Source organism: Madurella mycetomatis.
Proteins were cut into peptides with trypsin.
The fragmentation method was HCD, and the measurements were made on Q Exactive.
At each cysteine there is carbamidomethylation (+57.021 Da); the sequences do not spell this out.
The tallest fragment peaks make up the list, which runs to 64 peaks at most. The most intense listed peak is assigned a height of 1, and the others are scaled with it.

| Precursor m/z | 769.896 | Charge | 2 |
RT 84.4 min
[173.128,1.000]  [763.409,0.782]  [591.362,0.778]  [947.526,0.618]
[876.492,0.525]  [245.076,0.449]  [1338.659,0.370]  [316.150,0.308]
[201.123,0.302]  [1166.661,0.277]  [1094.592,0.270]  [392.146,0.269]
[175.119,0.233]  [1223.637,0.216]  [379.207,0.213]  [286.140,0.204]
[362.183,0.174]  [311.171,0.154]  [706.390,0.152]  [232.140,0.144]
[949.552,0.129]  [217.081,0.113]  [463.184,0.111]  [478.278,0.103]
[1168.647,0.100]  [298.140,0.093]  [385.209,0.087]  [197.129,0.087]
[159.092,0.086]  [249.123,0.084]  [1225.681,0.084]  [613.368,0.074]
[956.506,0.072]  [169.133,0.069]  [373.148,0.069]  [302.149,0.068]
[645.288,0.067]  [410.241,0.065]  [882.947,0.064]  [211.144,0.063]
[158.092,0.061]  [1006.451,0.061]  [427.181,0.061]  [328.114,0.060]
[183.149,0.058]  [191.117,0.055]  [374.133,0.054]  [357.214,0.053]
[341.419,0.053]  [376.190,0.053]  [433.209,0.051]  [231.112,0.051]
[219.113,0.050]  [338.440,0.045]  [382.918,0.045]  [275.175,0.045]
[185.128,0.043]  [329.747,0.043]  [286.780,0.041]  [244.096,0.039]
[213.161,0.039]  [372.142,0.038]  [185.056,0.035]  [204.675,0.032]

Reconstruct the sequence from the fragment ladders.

The neutral mass is 1537.777 Da for the 2+ precursor at m/z 769.896.

Starting from water plus a proton (19.018), the y series reads from the C-terminus:
y1 175.119: +156.101 = R
y2 232.140: +57.021 = G
y3 379.207: +147.067 = F
y4 478.278: +99.071 = V
y5 591.362: +113.084 = L/I
y6 706.390: +115.028 = D
y7 763.409: +57.019 = G
y8 876.492: +113.083 = L/I
y9 947.526: +71.034 = A
y10 1094.592: +147.066 = F
y11 1223.637: +129.045 = E
y12 1338.659: +115.022 = D
Gap between the last y ion and the whole peptide (MH+): 200.13 = possibly L/I + S, or T + V

b fragments, read from the N-terminus, starting with one proton (1.007):
b2 201.123: +200.116 = possibly L/I + S, or T + V
b3 316.150: +115.027 = D

These singly charged ions give only part of the sequence: <gap 200.116>DEFALGDLVFGR. Read L as L or I.

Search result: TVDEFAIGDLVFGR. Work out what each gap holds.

Gap 200.116 -> TV (200.116)
Its calculated mass is 1537.778 Da, and the precursor gives 1537.777.

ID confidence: 99%
Identified fragments: y1 175.119 | y2 232.140 | y3 379.207 | y4 478.278 | y5 591.362 | y6 706.390 | y7 763.409 | y8 876.492 | y9 947.526 | y10 1094.592 | y11 1223.637 | y12 1338.659 | b2 201.123 | b3 316.150 | y1-NH3 158.092 | y3-NH3 362.183 | b3-H2O 298.140 | b4-H2O 427.181 | b6-H2O 645.288 | a2 173.128 | int(AI) 185.128 | int(FA-CO) 191.117 | int(LV) 213.161 | int(DE-CO) 217.081 | int(FA) 219.113 | int(DE) 245.076 | int(IGD) 286.140 | int(DEF-H2O) 374.133 | int(GDLV) 385.209 | int(DEF) 392.146 | int(DEFA) 463.184